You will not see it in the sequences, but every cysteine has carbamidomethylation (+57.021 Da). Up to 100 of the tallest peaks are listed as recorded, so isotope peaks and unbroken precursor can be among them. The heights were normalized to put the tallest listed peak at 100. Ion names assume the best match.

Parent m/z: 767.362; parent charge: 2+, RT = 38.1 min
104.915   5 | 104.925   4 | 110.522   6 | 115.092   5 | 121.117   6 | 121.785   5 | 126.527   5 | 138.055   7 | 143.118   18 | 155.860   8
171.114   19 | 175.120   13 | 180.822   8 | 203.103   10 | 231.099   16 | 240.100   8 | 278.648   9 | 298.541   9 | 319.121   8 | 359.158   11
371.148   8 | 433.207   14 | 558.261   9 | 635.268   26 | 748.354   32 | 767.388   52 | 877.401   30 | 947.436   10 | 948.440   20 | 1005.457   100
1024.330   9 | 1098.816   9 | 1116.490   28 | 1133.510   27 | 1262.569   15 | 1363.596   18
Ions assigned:
143.118,a(2)+
171.114,b(2)+
175.120,y(1)+
203.103,int TE-CO
231.099,int TE
359.158,int TEQ
433.207,y(3)+
558.261,y(10)-H2O++
635.268,y(5)+
748.354,y(6)+
877.401,y(7)+
948.440,y(8)+
1005.457,y(9)+
1116.490,y(10)-NH3+
1133.510,y(10)+
1262.569,y(11)+
1363.596,y(12)+
Call: AVTEQGAELSN(+0.98)EER
Posterior probability: 98%
Explained intensity: 69%; Cleavages seen: 10 of 13; Order not shown by the fragments: A1-V2, S10-N11

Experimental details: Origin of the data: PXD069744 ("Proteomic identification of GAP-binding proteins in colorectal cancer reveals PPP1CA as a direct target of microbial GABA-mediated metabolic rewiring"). Organism of origin: Homo sapiens. Sample conditions: strain: RKO; material: cell lysate; health: colorectal cancer; treatment: vehicle (DMSO). The proteins were cleaved with trypsin. How were the spectra acquired? On Orbitrap Fusion Lumos, using HCD.